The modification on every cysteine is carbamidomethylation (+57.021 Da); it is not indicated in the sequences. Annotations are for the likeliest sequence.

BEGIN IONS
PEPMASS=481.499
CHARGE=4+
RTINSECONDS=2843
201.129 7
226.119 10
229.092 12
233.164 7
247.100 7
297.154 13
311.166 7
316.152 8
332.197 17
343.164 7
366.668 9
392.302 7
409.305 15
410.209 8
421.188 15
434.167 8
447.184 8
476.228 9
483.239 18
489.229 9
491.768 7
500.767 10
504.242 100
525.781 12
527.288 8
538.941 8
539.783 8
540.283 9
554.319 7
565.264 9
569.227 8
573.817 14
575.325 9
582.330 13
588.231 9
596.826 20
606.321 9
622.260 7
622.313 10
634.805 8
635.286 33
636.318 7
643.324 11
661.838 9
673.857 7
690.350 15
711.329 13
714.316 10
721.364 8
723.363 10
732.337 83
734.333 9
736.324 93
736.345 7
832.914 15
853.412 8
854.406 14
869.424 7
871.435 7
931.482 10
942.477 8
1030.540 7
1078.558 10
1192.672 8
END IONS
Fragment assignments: 332.197 y3 | 504.242 y5 | 635.286 y6 | 732.337 y7 | 366.668 y7^2+ | 942.477 y9 | 690.350 b6 | 853.412 b7 | 1078.558 b9 | 539.783 b9^2+ | 714.316 y7-H2O | 233.164 a2 | 540.283 b9^2+ isotope
Likeliest peptide: LFDKDAYKPLPMGDGQK
Chance of being right: 99%
Elemental formula: C87H135N21O26S; Theoretical neutral mass: 1921.9608 Da; Cleavages seen: 8 of 16; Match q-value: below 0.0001

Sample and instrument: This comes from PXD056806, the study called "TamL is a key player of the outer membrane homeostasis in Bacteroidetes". Sample from Flavobacterium johnsoniae. For digestion, trypsin was used. MS instrument: timsTOF Pro.